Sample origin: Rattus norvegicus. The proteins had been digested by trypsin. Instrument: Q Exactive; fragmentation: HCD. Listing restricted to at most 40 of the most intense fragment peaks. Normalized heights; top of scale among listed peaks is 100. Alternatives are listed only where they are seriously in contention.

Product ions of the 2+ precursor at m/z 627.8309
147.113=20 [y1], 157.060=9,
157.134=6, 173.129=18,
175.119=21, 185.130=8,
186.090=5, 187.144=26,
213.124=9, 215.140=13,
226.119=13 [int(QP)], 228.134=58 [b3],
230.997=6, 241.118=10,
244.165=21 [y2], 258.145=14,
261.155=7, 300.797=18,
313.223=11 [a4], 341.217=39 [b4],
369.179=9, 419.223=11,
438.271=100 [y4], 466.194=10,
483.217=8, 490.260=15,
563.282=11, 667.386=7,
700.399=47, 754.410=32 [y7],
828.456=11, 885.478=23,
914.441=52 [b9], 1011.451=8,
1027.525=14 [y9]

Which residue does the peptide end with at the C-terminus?
Lysine, written K.

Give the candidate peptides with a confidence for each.
GGLLC(cam)STQPPPK [almost certain]

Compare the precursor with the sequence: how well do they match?
+2.7 ppm, based on a calculated m/z of 627.8292.

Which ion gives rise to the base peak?
The peak at m/z 438.271 is the ion y4, which here means the last 4 residues (PPPK), charge 1+.